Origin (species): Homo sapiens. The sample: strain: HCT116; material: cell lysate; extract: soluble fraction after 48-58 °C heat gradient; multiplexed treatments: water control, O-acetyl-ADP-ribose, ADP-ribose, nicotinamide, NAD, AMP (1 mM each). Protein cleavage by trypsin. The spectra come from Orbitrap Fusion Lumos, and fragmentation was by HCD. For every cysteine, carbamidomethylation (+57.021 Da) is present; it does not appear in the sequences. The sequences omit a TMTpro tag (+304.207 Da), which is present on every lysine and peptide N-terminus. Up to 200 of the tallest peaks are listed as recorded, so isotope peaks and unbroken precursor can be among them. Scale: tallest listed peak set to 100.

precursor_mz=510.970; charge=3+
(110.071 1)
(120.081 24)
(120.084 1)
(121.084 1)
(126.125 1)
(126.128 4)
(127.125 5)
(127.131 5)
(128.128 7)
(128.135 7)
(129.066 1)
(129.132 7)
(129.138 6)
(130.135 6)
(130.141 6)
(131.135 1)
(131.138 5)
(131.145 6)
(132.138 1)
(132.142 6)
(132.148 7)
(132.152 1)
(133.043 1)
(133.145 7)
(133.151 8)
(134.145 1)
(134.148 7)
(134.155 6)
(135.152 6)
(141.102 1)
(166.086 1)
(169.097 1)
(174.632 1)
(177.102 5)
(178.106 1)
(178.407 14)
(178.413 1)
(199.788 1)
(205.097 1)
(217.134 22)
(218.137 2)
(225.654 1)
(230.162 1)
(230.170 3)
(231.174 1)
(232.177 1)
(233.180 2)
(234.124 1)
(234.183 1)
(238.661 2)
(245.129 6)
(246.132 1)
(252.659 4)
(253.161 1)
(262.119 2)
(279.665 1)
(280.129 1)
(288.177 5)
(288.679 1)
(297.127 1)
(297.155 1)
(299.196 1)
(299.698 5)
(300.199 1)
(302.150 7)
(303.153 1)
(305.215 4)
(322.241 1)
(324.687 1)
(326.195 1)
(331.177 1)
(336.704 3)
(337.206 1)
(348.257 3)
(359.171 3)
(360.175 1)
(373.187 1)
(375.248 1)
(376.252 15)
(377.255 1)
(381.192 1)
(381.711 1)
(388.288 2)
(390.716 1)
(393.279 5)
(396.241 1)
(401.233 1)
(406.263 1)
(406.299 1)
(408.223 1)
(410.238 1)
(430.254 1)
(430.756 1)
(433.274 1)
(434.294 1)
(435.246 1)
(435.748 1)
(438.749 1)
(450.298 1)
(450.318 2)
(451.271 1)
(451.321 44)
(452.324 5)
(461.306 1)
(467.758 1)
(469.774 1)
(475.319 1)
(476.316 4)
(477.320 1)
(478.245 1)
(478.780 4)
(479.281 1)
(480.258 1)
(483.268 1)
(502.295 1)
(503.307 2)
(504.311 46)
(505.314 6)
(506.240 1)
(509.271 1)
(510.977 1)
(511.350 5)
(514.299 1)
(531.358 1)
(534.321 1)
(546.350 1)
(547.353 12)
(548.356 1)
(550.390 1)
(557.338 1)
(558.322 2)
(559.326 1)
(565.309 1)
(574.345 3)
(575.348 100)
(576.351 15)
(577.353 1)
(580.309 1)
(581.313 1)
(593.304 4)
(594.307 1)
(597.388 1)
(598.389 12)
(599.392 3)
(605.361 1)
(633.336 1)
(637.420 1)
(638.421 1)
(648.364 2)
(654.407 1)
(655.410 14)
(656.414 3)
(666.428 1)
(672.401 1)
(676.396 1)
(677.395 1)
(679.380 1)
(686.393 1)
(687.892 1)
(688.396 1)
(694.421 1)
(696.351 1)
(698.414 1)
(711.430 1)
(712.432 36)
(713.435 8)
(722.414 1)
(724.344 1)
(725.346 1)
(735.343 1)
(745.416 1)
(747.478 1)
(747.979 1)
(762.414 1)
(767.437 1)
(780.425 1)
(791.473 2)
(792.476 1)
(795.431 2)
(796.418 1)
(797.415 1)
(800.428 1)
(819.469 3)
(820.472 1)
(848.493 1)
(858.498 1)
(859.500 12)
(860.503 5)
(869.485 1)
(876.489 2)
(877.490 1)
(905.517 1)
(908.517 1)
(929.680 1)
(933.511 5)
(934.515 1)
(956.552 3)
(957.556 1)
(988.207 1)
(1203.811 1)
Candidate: AQAPFGGFK
Estimated confidence: confident
PTMs: only the fixed ones; Calculated mass: 1529.8851 Da; Matched intensity: 85%; Bonds covered: 8 of 8; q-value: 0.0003; Protein match: Retinaldehyde dehydrogenase 3 (ALDH1A3, P47895); Protein positions: 473-481; Termini: one end was not made by the enzyme; Residues whose order the peaks leave open: none
What each peak is:
* 451.321 = y1
* 598.389 = y2
* 299.698 = y2^2+
* 655.410 = y3
* 712.432 = y4
* 859.500 = y5
* 430.254 = y5^2+
* 956.552 = y6
* 478.780 = y6^2+
* 514.299 = y7^2+
* 376.252 = b1
* 504.311 = b2
* 575.348 = b3
* 672.401 = b4
* 819.469 = b5
* 876.489 = b6
* 933.511 = b7
* 434.294 = y1-NH3
* 694.421 = y4-H2O
* 557.338 = b3-H2O
* 558.322 = b3-NH3
* 348.257 = a1
* 476.316 = a2
* 547.353 = a3
* 791.473 = a5
* 848.493 = a6
* 905.517 = a7
* 141.102 = internal-AP-CO
* 169.097 = internal-AP
* 177.102 = internal-FG-CO
* 205.097 = internal-FG
* 217.134 = internal-PF-CO
* 245.129 = internal-PF
* 262.119 = internal-FGG
* 297.155 = internal-QAP
* 302.150 = internal-PFG
* 359.171 = internal-PFGG
* 373.187 = internal-APFG
* 506.240 = internal-PFGGF
* 120.081 = imm F
* 305.215 = whole tag
* 126.125 = reporter ion
* 126.128 = reporter ion
* 127.125 = reporter ion
* 127.131 = reporter ion
* 128.128 = reporter ion
* 128.135 = reporter ion
* 129.132 = reporter ion
* 129.138 = reporter ion
* 130.135 = reporter ion
* 130.141 = reporter ion
* 131.135 = reporter ion
* 131.138 = reporter ion
* 131.145 = reporter ion
* 132.138 = reporter ion
* 132.142 = reporter ion
* 132.148 = reporter ion
* 132.152 = reporter ion
* 133.145 = reporter ion
* 133.151 = reporter ion
* 134.145 = reporter ion
* 134.148 = reporter ion
* 134.155 = reporter ion
* 135.152 = reporter ion
* 121.084 = imm F isotope
* 178.106 = internal-FG-CO isotope
* 218.137 = internal-PF-CO isotope
* 246.132 = internal-PF isotope
* 300.199 = y2^2+ isotope
* 303.153 = internal-PFG isotope
* 360.175 = internal-PFGG isotope
* 377.255 = b1 isotope
* 430.756 = y5^2+ isotope
* 452.324 = y1 isotope
* 477.320 = a2 isotope
* 479.281 = y6^2+ isotope
* 505.314 = b2 isotope
* 548.356 = a3 isotope
* 559.326 = b3-NH3 isotope
* 576.351 = b3 isotope
* 577.353 = b3 2nd isotope
* 599.392 = y2 isotope
* 656.414 = y3 isotope
* 713.435 = y4 isotope
* 792.476 = a5 isotope
* 820.472 = b5 isotope
* 860.503 = y5 isotope
* 877.490 = b6 isotope
* 934.515 = b7 isotope
* 957.556 = y6 isotope